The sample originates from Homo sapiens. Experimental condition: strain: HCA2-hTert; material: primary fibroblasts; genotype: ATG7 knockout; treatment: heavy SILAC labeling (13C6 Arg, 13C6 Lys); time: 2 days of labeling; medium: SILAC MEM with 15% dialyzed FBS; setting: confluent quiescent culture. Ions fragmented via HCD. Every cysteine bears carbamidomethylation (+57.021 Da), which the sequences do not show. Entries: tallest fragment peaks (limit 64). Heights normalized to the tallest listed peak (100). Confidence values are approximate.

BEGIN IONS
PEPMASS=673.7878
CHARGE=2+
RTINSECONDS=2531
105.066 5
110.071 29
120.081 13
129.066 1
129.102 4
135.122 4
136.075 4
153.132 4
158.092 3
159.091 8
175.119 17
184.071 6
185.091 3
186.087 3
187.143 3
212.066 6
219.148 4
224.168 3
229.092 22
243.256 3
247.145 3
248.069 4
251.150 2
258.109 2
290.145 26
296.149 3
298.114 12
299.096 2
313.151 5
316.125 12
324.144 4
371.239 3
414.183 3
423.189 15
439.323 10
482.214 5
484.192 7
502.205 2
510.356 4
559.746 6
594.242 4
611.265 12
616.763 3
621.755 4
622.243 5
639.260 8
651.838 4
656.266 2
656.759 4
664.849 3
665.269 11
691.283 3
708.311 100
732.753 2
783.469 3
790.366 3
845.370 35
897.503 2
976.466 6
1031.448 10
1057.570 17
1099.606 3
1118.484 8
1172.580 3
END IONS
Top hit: NNSWHPECFR (99%)
PTMs: only the fixed ones | Precursor error: -0.9 ppm | Bond coverage: 8 of 9 | Source protein: LIM and senescent cell antigen-like-containing domain protein 1 (LIMS1, P48059) | Location: 87-96 | Protein's organism: Homo sapiens | Neutral mass: 1345.561 Da | Residues the ladder does not order: C8-F9
Ion assignments: y5+ at 708.311, y6+ at 845.370, immonium H at 110.071, b2+ at 229.092, y1+ at 175.119, y6++ at 423.189, immonium F at 120.081, b3+ at 316.125, b3-H2O+ at 298.114, y4+ at 611.265, precursor-NH3++ at 665.269, y7+ at 1031.448, immonium W at 159.091, b5+ at 639.260, y8+ at 1118.484, b4-H2O+ at 484.192, b2-NH3+ at 212.066, y8++ at 559.746, y3+ at 482.214, WH internal at 324.144, WH-CO internal at 296.149, y6-H2O++ at 414.183, y9++ at 616.763, y1-NH3+ at 158.092, y5-NH3+ at 691.283, b4+ at 502.205, b3-NH3+ at 299.096